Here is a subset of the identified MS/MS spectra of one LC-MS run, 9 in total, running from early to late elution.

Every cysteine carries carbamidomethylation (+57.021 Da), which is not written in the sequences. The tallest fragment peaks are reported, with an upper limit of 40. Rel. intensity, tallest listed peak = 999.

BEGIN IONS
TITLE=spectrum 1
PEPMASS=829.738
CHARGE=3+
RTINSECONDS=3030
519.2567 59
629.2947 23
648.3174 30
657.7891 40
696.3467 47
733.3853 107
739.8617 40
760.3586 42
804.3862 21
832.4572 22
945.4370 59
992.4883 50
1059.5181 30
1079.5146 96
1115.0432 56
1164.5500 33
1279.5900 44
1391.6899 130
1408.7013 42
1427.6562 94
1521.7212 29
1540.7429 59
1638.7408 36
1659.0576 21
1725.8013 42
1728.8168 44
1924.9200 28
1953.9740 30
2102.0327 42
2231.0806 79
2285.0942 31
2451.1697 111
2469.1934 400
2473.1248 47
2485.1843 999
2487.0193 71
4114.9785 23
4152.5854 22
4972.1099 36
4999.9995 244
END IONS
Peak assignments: b12-NH3 = 1391.6899, y7 = 733.3853, y10 = 1079.5146, y20 = 2231.0806, y5 = 519.2567, y9 = 992.4883, b12-NH3²⁺ = 696.3467, y16 = 1728.8168, b12 = 1408.7013, y19 = 2102.0327, b13-NH3²⁺ = 739.8617, b14-NH3 = 1638.7408, b10-NH3 = 1164.5500, b11²⁺ = 648.3174, b5-NH3 = 629.2947, y8 = 832.4572
Candidate peptides:
* QQEFLLGHNNNISCVTISNNGK | high

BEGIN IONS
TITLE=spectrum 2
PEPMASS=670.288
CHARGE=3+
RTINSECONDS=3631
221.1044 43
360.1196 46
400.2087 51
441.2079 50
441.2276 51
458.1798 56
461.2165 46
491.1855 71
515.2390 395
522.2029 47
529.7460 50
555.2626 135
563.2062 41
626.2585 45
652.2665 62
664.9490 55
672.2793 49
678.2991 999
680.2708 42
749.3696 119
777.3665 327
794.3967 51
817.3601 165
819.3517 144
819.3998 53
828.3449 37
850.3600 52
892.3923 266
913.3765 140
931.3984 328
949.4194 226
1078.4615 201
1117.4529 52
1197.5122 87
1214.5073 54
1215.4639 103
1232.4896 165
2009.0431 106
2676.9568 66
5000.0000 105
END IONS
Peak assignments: b5 = 678.2991, b4 = 515.2390, y7 = 931.3984, b6 = 777.3665, b7 = 892.3923, b8 = 949.4194, b9 = 1078.4615, y6 = 817.3601, y10 = 1232.4896, y7-H2O = 913.3765, y4 = 555.2626, a6 = 749.3696, y10-NH3 = 1215.4639, internal-NFDN = 491.1855, y5-H2O = 652.2665, y9 = 1117.4529, b3 = 400.2087, y8-NH3²⁺ = 522.2029
Candidate peptides:
* GRWDYVDGENFDNYMK | very high

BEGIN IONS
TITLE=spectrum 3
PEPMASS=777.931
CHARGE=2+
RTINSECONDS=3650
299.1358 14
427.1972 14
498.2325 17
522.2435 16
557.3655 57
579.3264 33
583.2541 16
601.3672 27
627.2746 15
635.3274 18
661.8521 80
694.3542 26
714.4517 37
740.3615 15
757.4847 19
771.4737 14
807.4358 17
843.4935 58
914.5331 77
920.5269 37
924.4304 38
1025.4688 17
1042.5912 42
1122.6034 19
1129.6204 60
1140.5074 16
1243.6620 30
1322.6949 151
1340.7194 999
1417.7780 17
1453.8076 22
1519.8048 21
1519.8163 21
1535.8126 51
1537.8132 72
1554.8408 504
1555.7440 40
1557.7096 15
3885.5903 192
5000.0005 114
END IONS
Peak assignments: parent = 1554.8408, b8-H2O = 843.4935, y7 = 920.5269, y4 = 579.3264, y5 = 694.3542, b6 = 635.3274, y12 = 1417.7780, y6 = 807.4358, b5 = 522.2435
Candidate peptides:
* HNGNVLLLDYIQR | high

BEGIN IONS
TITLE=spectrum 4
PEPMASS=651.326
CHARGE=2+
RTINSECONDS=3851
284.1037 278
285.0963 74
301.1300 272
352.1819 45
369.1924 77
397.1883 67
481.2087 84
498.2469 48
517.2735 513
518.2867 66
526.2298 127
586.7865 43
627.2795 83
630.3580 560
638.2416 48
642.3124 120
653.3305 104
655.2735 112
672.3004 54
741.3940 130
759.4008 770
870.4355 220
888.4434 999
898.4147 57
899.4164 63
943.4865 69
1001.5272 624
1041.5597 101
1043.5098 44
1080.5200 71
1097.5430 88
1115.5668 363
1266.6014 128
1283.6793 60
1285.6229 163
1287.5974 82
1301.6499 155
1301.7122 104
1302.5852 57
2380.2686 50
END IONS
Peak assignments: y7 = 888.4434, y6 = 759.4008, y8 = 1001.5272, y5 = 630.3580, y4 = 517.2735, y9 = 1115.5668, b2-NH3 = 284.1037, b2 = 301.1300, y7-H2O = 870.4355, parent = 1301.6499, y6-H2O = 741.3940, b4-NH3 = 526.2298, b5-NH3 = 655.2735, b3-NH3 = 397.1883, b5 = 672.3004
Candidate peptides:
* WNIEEINLDR | very high

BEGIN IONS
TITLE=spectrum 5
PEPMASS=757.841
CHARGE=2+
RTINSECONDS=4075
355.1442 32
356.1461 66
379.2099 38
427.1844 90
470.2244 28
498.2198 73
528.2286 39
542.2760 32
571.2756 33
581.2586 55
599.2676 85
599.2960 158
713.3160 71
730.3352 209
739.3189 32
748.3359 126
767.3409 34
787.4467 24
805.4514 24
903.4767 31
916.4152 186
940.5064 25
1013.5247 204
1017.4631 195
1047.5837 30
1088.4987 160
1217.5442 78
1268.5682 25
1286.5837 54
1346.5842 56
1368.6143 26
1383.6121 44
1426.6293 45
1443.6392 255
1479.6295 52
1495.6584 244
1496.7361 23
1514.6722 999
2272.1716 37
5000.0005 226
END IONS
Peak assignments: parent = 1514.6722, y12 = 1443.6392, y6 = 730.3352, y8 = 1017.4631, y7 = 916.4152, y9 = 1088.4987, y5 = 599.2960, b4 = 427.1844, b6 = 599.2676, y10 = 1217.5442, b5 = 498.2198, y6-NH3 = 713.3160, internal-PEE = 356.1461, y11 = 1346.5842, b6-H2O = 581.2586, internal-PEEAT = 528.2286, y3 = 379.2099, b7-H2O = 767.3409, a6 = 571.2756, y4 = 542.2760, a5 = 470.2244
Candidate peptides:
* APEEATWMGYFGR | very high

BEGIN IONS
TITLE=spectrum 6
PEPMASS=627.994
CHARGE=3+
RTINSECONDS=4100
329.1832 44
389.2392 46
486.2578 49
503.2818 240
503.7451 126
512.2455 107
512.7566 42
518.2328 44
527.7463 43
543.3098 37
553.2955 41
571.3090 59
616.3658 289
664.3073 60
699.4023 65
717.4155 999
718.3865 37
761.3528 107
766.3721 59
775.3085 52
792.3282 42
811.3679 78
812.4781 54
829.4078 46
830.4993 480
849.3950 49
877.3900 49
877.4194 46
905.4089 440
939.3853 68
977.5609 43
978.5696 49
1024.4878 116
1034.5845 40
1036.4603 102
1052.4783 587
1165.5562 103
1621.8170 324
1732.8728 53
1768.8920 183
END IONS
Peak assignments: y6 = 717.4155, b9 = 1052.4783, y7 = 830.4993, b8 = 905.4089, y14 = 1621.8170, y5 = 616.3658, y4 = 503.2818, y15 = 1768.8920, a9 = 1024.4878, b6 = 761.3528, b10 = 1165.5562, y6-H2O = 699.4023, y7-H2O = 812.4781, y4-NH3 = 486.2578, y8+i = 978.5696, a8 = 877.4194, y3 = 389.2392, b9-NH3²⁺ = 518.2328, internal-TIN = 329.1832, y8 = 977.5609, y9 = 1034.5845
Candidate peptides:
* LFDRDNSGFITINELK | very high

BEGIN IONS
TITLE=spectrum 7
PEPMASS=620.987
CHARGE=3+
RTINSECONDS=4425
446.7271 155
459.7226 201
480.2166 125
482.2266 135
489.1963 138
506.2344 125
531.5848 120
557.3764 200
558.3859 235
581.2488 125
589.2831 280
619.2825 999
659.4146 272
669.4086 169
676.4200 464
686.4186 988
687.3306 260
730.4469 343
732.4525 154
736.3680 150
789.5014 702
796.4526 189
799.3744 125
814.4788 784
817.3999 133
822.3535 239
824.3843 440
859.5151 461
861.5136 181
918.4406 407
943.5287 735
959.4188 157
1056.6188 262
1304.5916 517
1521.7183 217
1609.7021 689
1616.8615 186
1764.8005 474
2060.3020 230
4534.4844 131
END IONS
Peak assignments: b5 = 619.2825, y6 = 686.4186, y7 = 814.4788, y8 = 943.5287, b10 = 1304.5916, b7 = 918.4406, y9 = 1056.6188, b7²⁺ = 459.7226, y5 = 557.3764, y7-H2O = 796.4526
Candidate peptides:
* HHLACWLEQEIGVIR | high

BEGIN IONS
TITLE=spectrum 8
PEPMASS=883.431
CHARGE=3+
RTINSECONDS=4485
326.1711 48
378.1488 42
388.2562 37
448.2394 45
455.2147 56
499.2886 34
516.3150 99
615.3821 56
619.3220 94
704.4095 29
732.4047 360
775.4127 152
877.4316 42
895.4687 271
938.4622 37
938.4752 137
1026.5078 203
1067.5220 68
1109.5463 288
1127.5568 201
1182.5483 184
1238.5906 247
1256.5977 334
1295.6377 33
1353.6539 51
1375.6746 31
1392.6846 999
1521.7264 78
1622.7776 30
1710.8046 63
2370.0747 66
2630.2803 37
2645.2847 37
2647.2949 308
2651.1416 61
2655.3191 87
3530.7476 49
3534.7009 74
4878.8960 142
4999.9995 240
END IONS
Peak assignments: y11 = 1392.6846, b6 = 732.4047, b10 = 1256.5977, b9-H2O = 1109.5463, b7 = 895.4687, b10-H2O = 1238.5906, b8 = 1026.5078, b9 = 1127.5568, y9 = 1182.5483, y6 = 775.4127, y7 = 938.4752, y4 = 516.3150, b5 = 619.3220, y12 = 1521.7264, y8 = 1067.5220, b14 = 1710.8046, internal-EPID = 455.2147, y5 = 615.3821, b11 = 1353.6539, internal-PID = 326.1711, b7²⁺ = 448.2394, parent-H2O³⁺ = 877.4316, y3 = 388.2562, y4-NH3 = 499.2886, y10 = 1295.6377, y13 = 1622.7776, a6 = 704.4095
Candidate peptides:
* RGYEIIYMTEPIDEYCVQQLK | very high

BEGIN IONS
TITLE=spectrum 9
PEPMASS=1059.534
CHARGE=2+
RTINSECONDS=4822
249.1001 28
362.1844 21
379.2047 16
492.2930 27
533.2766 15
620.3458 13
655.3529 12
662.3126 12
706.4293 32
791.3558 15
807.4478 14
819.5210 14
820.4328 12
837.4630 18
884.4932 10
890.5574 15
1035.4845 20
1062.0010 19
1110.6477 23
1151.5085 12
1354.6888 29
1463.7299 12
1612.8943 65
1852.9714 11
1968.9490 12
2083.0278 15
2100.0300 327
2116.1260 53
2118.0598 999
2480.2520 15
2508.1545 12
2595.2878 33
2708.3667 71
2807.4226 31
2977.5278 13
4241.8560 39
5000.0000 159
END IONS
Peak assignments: parent = 2118.0598, b2-NH3 = 249.1001, b4 = 492.2930, b3-NH3 = 362.1844, y8 = 1035.4845, b7-H2O = 837.4630, b3 = 379.2047, y6 = 791.3558, y4 = 533.2766, b5 = 655.3529, y12 = 1463.7299, y5 = 662.3126, y15 = 1852.9714
Candidate peptides:
* QHLIYSLLDMIEEDRDK | high

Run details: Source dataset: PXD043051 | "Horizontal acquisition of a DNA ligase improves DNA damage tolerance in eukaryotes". This one is from Adineta vaga. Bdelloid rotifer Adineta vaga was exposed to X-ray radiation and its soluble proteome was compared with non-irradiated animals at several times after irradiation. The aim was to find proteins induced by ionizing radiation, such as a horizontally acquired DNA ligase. Conditions of this sample: material: whole animal soluble protein extract. The sample was digested using trypsin. The instrument in this experiment was timsTOF Pro.